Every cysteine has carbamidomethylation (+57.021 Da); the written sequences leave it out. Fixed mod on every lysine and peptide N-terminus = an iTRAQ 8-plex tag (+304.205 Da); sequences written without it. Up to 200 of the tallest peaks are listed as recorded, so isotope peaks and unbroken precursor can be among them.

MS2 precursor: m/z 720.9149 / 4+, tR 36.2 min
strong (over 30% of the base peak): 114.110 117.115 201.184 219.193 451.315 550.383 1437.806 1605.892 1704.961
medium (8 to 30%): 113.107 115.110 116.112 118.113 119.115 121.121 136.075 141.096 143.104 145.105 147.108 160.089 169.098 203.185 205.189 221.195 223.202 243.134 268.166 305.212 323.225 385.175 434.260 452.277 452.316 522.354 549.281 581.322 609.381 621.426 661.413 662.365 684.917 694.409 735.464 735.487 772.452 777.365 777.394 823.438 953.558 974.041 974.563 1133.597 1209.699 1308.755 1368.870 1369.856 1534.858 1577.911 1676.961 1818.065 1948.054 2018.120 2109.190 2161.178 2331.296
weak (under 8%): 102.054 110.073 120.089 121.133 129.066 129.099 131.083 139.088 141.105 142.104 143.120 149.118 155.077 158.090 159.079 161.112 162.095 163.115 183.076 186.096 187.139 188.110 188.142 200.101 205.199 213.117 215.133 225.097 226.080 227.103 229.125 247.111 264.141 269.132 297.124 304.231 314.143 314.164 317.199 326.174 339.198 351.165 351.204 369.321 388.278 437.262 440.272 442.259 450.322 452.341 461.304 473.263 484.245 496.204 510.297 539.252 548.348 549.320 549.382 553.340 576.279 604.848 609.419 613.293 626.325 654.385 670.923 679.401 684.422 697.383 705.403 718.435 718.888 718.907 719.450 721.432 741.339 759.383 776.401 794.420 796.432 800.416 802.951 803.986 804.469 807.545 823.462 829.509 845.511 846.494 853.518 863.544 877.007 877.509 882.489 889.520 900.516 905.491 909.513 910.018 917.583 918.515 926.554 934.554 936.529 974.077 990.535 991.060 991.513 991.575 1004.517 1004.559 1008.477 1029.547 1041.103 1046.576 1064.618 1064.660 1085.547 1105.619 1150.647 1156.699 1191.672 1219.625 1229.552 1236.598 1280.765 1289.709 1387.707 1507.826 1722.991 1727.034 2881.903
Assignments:
ion	m/z
y1	451.315
y2	550.383
y3	621.426
y4	735.464
y6	934.554
b1	434.260
b2	549.281
b3	662.365
b4	777.394
b5	1209.699
b6	1308.755
b7	1437.806
b8	1534.858
b9	1605.892
b10	1704.961
b11	1818.065
b11++	909.513
b12++	974.041
b13	2018.120
b16	2331.296
y4-NH3	718.435
y5-NH3	846.494
y7-NH3	1046.576
b4-H2O	759.383
b5-H2O	1191.672
b11-H2O++	900.516
a6	1280.765
a10	1676.961
int PA	169.098
int AQ	200.101
int EP	227.103
int IE	243.134
int PAV	268.166
int AQN	314.143
int LDK	661.413
imm(E)	102.054
cleaved tag	305.212
reporter ion	113.107
reporter ion	114.110
reporter ion	115.110
reporter ion	116.112
reporter ion	117.115
reporter ion	118.113
reporter ion	119.115
reporter ion	121.121
y1 13C	452.316
b11++ 13C	910.018
Rank 1: EDLDKVEPAVIEAQNAVK
Assignment confidence: confident, 99%
Modifications: only the fixed ones; Elemental formula: C106[13C]21H214N31[15N]3O40; Calculated monoisotopic mass: 2879.6372 Da; Precursor mass error: -2.3 ppm; Matched intensity: 48%; Protein match: Cytoplasmic dynein 1 heavy chain 1 (Dync1h1, Q9JHU4); Organism: Mus musculus; Neutral mass: 2879.630 Da; Order taken from the database: none

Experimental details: The biological material was derived from Mus musculus. Sample details: material: cultured fibroblast cells; time: 24 h treatment; medium: DMEM with 10% fetal bovine serum; mixed in run: normal NIH-3T3 and Ras-transformed NIH-3T3 cells treated with vehicle (DMSO), geldanamycin, PU-H71 or pochoxime A. Digestion: trypsin. Source instrument: TripleTOF 5600.